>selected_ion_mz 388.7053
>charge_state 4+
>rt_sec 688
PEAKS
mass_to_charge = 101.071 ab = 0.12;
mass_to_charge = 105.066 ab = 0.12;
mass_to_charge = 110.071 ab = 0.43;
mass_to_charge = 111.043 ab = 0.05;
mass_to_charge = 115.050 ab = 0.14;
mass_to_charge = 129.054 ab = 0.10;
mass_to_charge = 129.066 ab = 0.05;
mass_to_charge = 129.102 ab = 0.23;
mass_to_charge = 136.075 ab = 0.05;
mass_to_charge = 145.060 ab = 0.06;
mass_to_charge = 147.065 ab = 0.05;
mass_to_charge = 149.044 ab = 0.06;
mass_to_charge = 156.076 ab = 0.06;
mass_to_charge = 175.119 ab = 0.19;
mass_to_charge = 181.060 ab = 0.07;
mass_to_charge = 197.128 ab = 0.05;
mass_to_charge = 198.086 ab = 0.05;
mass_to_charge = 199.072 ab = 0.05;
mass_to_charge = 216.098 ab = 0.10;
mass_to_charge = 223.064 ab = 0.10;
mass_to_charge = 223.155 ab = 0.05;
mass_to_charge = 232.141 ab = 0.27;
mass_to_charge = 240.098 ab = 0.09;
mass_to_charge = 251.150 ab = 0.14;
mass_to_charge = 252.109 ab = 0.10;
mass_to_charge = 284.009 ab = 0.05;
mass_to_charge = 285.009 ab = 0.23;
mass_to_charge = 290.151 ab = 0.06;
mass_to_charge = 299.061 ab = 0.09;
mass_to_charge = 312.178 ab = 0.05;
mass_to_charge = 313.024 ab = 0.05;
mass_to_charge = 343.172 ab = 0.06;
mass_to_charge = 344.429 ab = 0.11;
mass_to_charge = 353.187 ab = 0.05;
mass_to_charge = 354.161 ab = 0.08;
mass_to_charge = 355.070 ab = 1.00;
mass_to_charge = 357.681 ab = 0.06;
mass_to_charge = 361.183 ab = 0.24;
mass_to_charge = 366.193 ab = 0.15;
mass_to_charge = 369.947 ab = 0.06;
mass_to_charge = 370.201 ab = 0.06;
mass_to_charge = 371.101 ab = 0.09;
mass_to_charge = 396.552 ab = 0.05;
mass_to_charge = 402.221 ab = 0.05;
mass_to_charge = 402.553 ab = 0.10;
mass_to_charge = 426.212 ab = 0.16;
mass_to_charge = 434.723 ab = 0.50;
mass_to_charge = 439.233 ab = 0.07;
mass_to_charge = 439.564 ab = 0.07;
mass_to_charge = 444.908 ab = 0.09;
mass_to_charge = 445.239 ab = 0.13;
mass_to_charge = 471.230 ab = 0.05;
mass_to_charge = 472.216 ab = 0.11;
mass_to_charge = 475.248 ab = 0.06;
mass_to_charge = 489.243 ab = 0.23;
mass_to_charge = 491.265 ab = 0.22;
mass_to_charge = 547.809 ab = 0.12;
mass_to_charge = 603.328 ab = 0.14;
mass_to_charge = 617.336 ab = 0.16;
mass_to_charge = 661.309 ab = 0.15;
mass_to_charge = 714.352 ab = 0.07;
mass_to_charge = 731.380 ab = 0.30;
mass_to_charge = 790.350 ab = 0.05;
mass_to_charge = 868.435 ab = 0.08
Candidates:
1) GGSQQLLHNKQEGR - firm
PTMs: none; Calculated mass: 1550.7914 Da; Precursor mass error: +0.5 ppm; Explained intensity: 53%; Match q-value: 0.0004; Source protein: Semenogelin-1 (SEMG1, P04279); Protein's organism: Homo sapiens; Observed mass: 1550.792 Da; Specificity: one end was not made by the enzyme; Stretches of unproven order: S3-Q5
Marked peaks: 175.119 is y1, 232.141 is y2, 361.183 is y3, 489.243 is y4, 617.336 is y5, 731.380 is y6, 366.193 is y6^2, 868.435 is y7, 434.723 is y7^2, 290.151 is y7^3, 491.265 is y8^2, 547.809 is y9^2, 115.050 is b2, 343.172 is y3-H2O, 471.230 is y4-H2O, 472.216 is y4-NH3, 714.352 is y6-NH3, 357.681 is y6-NH3^2, 426.212 is y7-NH3^2, 603.328 is y10-NH3^2, 145.060 is internal GS, 198.086 is internal SQ-H2O, 216.098 is internal SQ, 223.155 is internal LH-CO, 251.150 is internal LH, 252.109 is internal HN, 101.071 is immonium Q, 110.071 is immonium H

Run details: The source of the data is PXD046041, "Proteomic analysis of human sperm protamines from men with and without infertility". Sample source (organism): Homo sapiens. Conditions of this sample: material: sperm; extract: acid-extracted protamines, gel bands of protamine 1 and 2. Proteins were proteolysed with trypsin. What were the spectra measured on? Orbitrap Fusion Lumos.